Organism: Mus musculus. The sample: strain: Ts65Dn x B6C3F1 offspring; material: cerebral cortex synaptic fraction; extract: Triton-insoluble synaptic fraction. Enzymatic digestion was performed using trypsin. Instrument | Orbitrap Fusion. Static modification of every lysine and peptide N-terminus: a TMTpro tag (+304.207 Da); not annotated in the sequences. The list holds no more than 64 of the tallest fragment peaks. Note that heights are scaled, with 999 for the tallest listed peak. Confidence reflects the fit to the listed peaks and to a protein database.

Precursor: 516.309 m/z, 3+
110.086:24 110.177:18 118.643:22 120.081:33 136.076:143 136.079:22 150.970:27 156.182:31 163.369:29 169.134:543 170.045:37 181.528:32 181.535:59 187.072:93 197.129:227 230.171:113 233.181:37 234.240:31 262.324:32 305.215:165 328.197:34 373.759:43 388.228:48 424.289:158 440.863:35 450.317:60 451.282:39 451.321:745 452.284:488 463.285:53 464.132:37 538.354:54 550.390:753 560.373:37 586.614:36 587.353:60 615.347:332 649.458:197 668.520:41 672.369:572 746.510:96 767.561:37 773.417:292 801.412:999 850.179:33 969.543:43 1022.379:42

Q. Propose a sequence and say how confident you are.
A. FYGEPVVK [secure]

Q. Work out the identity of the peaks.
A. 120.081 imm F, 136.076 imm Y, 169.134 int(PV-CO), 187.072 int(GE), 197.129 int(PV), 305.215 cleaved tag, 373.759 y4 2+, 424.289 a1, 451.321 y1, 452.284 b1, 550.390 y2, 587.353 a2, 615.347 b2, 649.458 y3, 672.369 b3, 746.510 y4, 773.417 a4, 801.412 b4

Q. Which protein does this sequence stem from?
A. Saccharopine dehydrogenase-like oxidoreductase (Sccpdh, Q8R127), residues 104 to 111.

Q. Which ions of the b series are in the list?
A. b1, b2, b3 and b4.

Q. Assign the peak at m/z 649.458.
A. m/z 649.458 corresponds to y3, i.e. the last 3 residues (VVK), charge 1+.